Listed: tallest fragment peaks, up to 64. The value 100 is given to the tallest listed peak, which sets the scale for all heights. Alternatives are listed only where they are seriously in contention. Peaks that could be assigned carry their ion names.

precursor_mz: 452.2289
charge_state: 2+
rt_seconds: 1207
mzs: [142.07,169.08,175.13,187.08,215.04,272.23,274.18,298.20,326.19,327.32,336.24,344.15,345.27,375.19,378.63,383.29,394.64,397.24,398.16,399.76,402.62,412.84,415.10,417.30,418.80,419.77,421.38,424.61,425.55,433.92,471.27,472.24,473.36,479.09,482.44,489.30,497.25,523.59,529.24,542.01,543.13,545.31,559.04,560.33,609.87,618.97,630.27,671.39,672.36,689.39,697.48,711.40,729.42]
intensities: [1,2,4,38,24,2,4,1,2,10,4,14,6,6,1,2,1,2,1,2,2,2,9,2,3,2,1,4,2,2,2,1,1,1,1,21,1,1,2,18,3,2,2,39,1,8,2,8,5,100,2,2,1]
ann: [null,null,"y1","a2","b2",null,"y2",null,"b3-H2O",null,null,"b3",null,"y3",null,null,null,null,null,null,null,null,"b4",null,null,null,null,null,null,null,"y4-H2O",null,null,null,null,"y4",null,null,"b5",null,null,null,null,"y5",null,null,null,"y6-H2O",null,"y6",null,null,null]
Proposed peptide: DVEANTVR
Match confidence: 99%
Calculated mass: 902.4458 Da
Intensity explained: 71%
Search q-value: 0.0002
Precursor neutral mass: 902.443 Da

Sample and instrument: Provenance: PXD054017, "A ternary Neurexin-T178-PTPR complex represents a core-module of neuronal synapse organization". Organisms in this study: Mus musculus and Rattus norvegicus. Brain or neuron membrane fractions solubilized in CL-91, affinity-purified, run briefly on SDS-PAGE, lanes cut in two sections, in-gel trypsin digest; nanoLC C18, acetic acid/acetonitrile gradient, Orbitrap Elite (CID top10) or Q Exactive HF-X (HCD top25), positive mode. Conditions of this sample: material: brain membrane fraction; treatment: affinity purification with anti-NRX1A; method: Orbitrap Elite, CID top10. Digest: trypsin. Fragmented using CID. Low-resolution MS/MS; allow 0.5 m/z on fragment masses.